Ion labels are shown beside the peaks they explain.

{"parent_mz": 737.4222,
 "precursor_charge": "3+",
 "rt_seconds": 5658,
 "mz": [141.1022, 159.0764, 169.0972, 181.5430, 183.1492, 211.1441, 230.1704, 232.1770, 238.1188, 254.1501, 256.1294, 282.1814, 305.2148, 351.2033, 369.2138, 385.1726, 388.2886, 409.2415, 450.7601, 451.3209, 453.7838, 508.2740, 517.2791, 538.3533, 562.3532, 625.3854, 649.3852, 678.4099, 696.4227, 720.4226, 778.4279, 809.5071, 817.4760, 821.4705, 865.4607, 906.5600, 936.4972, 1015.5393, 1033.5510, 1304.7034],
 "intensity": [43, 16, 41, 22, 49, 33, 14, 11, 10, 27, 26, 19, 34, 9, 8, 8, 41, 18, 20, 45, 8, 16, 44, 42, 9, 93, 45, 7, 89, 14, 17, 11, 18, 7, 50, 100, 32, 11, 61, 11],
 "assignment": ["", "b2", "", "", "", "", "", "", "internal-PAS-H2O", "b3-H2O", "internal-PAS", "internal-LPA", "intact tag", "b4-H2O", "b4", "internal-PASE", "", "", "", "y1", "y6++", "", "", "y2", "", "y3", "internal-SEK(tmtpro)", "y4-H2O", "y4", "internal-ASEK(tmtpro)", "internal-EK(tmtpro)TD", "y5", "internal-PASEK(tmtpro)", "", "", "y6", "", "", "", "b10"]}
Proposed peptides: {"ASLPASEK(tmtpro)TDPLASSK(tmtpro)": 0.99}
Error: -0.2 ppm
Cleavages seen: 8 of 15
Source protein: G protein-regulated inducer of neurite outgrowth 1 (Gprin1, Q3UNH4)
Species: Mus musculus
Measured neutral mass: 2209.245 Da

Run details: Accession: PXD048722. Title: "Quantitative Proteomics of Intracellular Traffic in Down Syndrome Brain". In terms of species, the sample is from Mus musculus. The sample: strain: Ts65Dn x B6C3F1 offspring; material: cerebral cortex synaptic fraction; extract: Triton-insoluble synaptic fraction. The protease here was trypsin. What were the spectra measured on? Orbitrap Fusion.